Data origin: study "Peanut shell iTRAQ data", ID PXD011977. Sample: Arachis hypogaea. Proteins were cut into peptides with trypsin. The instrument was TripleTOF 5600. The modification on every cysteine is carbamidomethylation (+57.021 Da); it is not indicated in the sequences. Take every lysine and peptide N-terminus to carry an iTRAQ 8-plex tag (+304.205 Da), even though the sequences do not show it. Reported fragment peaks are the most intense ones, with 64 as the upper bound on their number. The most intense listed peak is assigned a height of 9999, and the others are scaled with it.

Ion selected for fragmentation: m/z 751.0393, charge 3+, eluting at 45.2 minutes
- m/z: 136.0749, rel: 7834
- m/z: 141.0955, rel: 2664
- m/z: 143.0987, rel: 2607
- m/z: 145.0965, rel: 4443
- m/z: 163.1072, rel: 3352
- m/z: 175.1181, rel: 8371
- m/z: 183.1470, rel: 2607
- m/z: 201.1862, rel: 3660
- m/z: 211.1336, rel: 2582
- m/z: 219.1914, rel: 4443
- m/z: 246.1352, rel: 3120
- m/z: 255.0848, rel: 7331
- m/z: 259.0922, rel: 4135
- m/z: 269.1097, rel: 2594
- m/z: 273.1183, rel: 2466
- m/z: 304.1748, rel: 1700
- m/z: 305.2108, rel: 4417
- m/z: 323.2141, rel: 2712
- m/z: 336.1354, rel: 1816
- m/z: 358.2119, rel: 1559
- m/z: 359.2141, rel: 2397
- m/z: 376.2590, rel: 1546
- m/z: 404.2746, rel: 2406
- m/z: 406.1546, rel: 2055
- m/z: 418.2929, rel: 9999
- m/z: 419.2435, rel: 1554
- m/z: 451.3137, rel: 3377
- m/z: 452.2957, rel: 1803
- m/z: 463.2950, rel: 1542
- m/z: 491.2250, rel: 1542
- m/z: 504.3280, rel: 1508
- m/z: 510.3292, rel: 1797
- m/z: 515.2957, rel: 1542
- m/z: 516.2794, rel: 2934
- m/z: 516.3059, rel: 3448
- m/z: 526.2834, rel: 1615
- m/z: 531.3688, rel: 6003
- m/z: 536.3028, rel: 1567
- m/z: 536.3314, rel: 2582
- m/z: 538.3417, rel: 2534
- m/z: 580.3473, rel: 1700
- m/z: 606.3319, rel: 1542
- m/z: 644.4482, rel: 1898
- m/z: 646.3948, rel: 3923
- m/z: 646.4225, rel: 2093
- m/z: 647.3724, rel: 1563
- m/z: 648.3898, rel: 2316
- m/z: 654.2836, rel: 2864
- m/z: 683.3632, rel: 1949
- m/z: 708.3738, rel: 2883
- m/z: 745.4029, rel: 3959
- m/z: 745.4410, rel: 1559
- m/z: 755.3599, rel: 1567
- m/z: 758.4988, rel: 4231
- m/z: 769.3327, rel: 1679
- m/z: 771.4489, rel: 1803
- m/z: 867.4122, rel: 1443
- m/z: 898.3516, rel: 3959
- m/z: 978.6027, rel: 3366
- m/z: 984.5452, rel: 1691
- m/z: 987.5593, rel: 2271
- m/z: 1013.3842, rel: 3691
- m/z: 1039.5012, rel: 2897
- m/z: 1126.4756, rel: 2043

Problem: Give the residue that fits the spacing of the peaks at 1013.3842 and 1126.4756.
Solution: The two peaks differ by 113.0914; this matches leucine or isoleucine (L/I), residue mass 113.0841.

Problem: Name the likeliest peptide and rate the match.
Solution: LLLNYGFIDEDNSYDR, secure, 99%

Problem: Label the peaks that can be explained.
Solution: 136.0749 is immonium Y | 175.1181 is y1 | 273.1183 is y2-NH3 | 305.2108 is whole tag | 418.2929 is b1 | 654.2836 is y5 | 758.4988 is b4 | 898.3516 is y7 | 978.6027 is b6 | 1013.3842 is y8 | 1126.4756 is y9

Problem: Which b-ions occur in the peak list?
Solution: b1, b4 and b6.

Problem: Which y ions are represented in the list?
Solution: y1, y5, y7, y8 and y9.

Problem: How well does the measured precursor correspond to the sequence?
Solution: Computed m/z 751.0443, giving -6.7 ppm error.